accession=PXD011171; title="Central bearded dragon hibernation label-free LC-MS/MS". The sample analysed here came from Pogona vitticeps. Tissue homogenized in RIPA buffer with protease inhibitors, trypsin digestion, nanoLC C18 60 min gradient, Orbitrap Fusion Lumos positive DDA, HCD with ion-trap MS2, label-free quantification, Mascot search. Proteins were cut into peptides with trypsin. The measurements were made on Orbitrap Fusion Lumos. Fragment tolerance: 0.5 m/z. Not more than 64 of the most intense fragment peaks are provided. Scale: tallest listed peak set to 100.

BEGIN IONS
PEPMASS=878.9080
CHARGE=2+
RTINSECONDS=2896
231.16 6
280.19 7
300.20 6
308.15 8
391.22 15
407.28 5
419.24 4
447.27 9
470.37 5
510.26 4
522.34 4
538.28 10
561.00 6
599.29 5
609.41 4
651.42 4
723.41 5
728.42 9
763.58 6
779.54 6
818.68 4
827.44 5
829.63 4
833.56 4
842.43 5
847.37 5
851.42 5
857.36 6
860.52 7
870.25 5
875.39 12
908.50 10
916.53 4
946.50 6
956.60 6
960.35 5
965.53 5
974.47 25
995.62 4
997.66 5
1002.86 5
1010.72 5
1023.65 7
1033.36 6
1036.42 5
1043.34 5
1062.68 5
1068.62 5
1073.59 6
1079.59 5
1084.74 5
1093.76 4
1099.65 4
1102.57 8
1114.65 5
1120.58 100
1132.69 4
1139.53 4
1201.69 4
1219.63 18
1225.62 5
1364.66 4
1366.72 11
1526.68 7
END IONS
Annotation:
y4 522.34
y5 +E 651.42
y6 +K 779.54
y7 +E 908.50
y8 +D 1023.65
y9 +P 1120.58
y9++ 561.00
y10 +V 1219.63
y11 +F 1366.72
y12 +C(cam) 1526.68
b2 +TE 231.16
b3 +C(cam) 391.22
b4 +F 538.28
b11 1364.66
y9-H2O 1102.57
y10-H2O 1201.69
b8-H2O 960.35
a4 510.26
a5 609.41
ID: TEC(cam)FVPDEKEEFVK [99%]
Elemental formula: C78H117N17O27S
Mass error: -0.6 ppm
Share of listed intensity explained: 47%
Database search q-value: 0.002
Source protein: Myosin-6 (LOC110087834, A0ABM5EJ37)
Residues: 35-48
Organism: Pogona vitticeps
Precursor neutral mass: 1755.801 Da
Residues whose order the peaks leave open: T1-E2, F12-K14